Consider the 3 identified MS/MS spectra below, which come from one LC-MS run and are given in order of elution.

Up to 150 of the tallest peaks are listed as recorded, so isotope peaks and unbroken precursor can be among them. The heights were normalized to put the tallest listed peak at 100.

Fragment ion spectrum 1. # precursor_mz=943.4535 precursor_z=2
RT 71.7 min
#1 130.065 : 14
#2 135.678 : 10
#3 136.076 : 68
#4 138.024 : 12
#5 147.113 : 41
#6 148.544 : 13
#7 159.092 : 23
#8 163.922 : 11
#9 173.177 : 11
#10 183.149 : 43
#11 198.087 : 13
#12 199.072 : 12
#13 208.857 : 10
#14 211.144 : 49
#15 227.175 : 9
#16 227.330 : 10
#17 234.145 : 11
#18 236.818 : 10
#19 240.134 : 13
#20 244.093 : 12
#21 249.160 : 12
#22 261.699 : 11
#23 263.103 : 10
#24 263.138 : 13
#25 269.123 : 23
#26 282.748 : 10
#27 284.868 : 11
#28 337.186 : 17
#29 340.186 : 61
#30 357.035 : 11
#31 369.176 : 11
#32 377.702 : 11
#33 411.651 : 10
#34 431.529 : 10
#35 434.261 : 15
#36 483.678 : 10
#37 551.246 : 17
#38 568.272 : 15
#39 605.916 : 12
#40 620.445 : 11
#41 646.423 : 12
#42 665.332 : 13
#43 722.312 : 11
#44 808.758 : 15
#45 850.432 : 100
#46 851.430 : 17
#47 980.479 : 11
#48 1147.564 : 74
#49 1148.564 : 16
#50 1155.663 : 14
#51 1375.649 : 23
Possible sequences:
1) GNPLEGGNPAEPFGDLSSK | strong
Modified residues: none
Neutral mass: 1884.892 Da
Assignments: 850.432 y8, 1147.564 y11, 340.186 int(PLE), 147.113 y1, 1375.649 y14, 269.123 b3, 551.246 b6-17, 851.430 y8+i, 1148.564 y11+i, 434.261 y4, 568.272 b6, 244.093 int(EGG), 234.145 y2, 722.312 b8-17

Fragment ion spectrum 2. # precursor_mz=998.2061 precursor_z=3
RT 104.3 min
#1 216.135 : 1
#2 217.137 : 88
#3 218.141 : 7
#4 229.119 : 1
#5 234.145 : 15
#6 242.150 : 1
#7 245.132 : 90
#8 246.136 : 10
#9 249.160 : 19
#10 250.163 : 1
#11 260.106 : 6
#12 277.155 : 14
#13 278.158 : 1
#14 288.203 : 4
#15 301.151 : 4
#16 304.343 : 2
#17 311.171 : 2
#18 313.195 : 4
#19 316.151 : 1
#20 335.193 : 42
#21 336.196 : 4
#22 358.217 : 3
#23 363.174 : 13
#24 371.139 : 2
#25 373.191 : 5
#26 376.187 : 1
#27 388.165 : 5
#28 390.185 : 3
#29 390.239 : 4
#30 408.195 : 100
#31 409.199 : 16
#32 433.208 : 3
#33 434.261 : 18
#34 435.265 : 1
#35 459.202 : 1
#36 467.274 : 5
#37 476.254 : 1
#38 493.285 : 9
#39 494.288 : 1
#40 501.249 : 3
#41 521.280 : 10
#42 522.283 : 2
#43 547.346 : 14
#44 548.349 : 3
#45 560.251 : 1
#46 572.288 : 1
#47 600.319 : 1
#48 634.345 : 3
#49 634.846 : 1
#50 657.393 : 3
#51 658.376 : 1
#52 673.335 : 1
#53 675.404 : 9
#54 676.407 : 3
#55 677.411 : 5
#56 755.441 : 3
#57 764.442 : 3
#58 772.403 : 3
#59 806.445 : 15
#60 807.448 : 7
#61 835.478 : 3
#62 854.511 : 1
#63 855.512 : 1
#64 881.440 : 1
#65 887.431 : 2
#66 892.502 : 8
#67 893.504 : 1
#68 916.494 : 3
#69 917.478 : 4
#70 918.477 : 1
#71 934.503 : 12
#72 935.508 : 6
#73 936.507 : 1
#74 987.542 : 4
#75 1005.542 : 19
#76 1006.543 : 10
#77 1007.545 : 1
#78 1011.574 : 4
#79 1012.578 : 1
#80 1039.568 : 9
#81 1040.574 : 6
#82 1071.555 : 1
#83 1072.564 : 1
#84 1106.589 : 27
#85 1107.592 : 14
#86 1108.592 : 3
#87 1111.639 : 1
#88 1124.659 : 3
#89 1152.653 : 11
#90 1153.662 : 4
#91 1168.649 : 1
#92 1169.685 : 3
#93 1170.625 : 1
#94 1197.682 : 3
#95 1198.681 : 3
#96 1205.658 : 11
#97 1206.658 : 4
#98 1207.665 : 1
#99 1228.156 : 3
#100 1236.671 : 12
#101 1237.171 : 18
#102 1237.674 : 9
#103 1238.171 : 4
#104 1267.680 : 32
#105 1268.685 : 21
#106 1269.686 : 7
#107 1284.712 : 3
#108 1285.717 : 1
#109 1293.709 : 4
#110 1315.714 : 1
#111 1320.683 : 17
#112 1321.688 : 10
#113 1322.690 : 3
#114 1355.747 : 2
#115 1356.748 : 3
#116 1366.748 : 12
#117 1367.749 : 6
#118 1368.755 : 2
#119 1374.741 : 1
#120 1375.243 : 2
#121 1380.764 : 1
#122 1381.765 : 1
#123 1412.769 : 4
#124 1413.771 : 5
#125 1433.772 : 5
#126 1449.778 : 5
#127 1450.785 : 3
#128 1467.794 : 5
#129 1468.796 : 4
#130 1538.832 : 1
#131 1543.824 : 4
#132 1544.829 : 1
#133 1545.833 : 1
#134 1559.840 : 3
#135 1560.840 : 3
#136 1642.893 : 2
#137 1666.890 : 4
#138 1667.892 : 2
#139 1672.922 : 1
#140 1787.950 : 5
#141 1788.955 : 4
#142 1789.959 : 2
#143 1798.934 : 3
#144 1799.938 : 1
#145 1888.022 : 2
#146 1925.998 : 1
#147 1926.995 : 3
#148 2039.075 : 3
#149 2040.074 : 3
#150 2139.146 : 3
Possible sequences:
1) MIYLPVNRPISAGFLDVTAQMQLVTSK | very strong
Modified residues: none
Neutral mass: 2991.596 Da
Assignments: 408.195 b3, 245.132 b2, 217.137 a2, 335.193 y3, 1267.680 b11-17, 1106.589 y10, 1268.685 b11-17+i, 1005.542 y9, 249.160 int(IY-28), 434.261 y4, 1237.171 y23(2+)+i, 1320.683 y12, 409.199 b3+i, 234.145 y2, 806.445 y7, 1107.592 y10+i, 277.155 int(IY), 547.346 y5, 934.503 y8, 1236.671 y23(2+), 1205.658 y11, 246.136 b2+i, 1006.543 y9+i, 1321.688 y12+i, 521.280 b4, 493.285 a4, 1237.674 y23(2+)+2i, 675.404 y6, 218.141 a2+i, 807.448 y7+i, 1269.686 b11-17+2i, 260.106 int(QM), 935.508 y8+i, 1433.772 y13, 677.411 int(PVNRPI), 467.274 int(PVNR), 388.165 int(QMQ), 373.191 int(MQL), 1413.771 b13+i, 1787.950 b16, 336.196 y3+i, 390.239 int(IYL), 1238.171 y23(2+)+3i, 1206.658 y11+i, 917.478 y8-17, 301.151 int(TAQ), 987.542 b8, 1412.769 b13, 1788.955 b16+i, 657.393 y6-18, 1197.682 b10, 1560.840 b14+i, 676.407 y6+i, 1322.690 y12+2i, 1228.156 y23-17(2+), 548.349 y5+i, 1169.685 a10, 1108.592 y10+2i, 634.345 b11-17(2+), 433.208 int(GFLD), 1356.748 b12+i, 1284.712 b11, 916.494 y8-18, 1198.681 b10+i, 1559.840 b14, 390.185 b3-18, 501.249 int(QMQL), 1355.747 b12, 1789.959 b16+2i, 311.171 int(PVN), 1375.243 y25(2+)+i, 522.283 b4+i, 658.376 y6-17, 494.288 a4+i, 1285.717 b11+i, 216.135 y2-18, 1374.741 y25(2+), 1672.922 b15, 435.265 y4+i, 634.846 b11-17(2+)+i, 1007.545 y9+2i, 229.119 int(LD), 936.507 y8+2i, 250.163 int(IY-28)+i, 600.319 b5-18, 376.187 int(FLD), 918.477 y8-17+i, 1207.665 y11+2i, 316.151 int(DVT), 278.158 int(IY)+i, 459.202 int(AQMQ), 242.150 int(QL)

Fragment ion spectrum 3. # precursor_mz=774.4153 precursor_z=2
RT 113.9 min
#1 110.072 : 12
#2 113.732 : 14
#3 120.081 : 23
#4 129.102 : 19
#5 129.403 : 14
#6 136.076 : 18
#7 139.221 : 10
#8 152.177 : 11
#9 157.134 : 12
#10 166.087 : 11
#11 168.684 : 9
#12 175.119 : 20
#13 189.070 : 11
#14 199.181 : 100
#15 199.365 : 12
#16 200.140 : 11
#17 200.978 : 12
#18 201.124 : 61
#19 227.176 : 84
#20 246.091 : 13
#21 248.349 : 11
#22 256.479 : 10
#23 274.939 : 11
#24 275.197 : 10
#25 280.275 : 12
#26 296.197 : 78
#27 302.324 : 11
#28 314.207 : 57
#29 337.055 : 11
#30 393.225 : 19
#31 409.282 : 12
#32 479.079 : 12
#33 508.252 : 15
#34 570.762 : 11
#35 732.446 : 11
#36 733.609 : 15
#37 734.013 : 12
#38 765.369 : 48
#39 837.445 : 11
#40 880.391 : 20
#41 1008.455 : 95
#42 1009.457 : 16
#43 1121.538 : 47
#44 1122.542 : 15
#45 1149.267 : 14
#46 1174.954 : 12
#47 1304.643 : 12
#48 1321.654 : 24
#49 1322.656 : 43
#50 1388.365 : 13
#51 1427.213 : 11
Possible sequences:
1) ILSLIQDWADAFR | very strong
Modified residues: none
Neutral mass: 1546.816 Da
Assignments: 199.181 a2, 1008.455 y8, 227.176 b2, 296.197 b3-18, 201.124 int(LS), 314.207 b3, 765.369 y6, 1121.538 y9, 1321.654 y11, 120.081 immonium F, 880.391 y7, 175.119 y1, 393.225 y3, 1009.457 y8+i, 1122.542 y9+i, 508.252 y4, 409.282 b4-18

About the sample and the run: Protease: trypsin. The spectra were recorded on Q Exactive.